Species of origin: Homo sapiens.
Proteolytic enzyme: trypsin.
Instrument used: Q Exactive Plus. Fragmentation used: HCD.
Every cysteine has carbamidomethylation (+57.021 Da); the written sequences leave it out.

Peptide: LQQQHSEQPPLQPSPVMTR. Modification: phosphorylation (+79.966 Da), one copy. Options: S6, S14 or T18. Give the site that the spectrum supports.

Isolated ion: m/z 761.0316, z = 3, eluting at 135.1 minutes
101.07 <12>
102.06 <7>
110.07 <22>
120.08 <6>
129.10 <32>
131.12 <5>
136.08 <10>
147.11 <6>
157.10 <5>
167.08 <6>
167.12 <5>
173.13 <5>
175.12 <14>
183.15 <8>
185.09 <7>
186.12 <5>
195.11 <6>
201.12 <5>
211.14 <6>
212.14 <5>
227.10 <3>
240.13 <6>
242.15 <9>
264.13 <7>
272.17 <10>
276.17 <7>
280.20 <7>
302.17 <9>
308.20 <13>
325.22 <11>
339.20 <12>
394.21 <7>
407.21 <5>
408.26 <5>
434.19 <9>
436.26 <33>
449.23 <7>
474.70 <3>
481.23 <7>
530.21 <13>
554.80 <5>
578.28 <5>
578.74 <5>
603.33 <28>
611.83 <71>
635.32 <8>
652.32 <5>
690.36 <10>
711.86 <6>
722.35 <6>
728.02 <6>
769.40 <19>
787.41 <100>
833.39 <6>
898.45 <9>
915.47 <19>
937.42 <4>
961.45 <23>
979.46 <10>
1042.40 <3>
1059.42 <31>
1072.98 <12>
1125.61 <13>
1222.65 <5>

The evidence from y11^2 at 611.83, y7 at 787.41 and b8 at 1059.42 fits S6 and not S14. S6 accounts for y11^2 at 611.83, y7 at 787.41 and b8 at 1059.42, which T18 cannot do. Modified at S6: LQQQHS(+79.97)EQPPLQPSPVMTR.

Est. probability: 99%
Identified fragments: 101.07 imm Q; 102.06 imm E; 110.07 imm H; 157.10 internal-PS-CO; 167.08 internal-PS-H2O; 167.12 internal-PP-CO; 175.12 y1; 183.15 internal-PL-CO; 185.09 internal-PS; 195.11 internal-PP; 211.14 internal-PL; 242.15 b2; 276.17 y2; 302.17 y5^2; 308.20 internal-PPL; 339.20 internal-PLQ; 394.21 y7^2; 407.21 y3; 436.26 internal-QPPL; 449.23 y8-H2O^2; 481.23 b8-H3PO4^2; 530.21 b8^2; 554.80 y10-NH3^2; 578.28 b10-H3PO4^2; 578.74 b9^2; 603.33 y5; 611.83 y11^2; 635.32 b5; 690.36 y6; 769.40 y7-H2O; 787.41 y7; 833.39 b7-H3PO4; 898.45 y8-NH3; 915.47 y8; 961.45 b8-H3PO4; 1042.40 b8-NH3; 1059.42 b8; 1125.61 y10; 1222.65 y11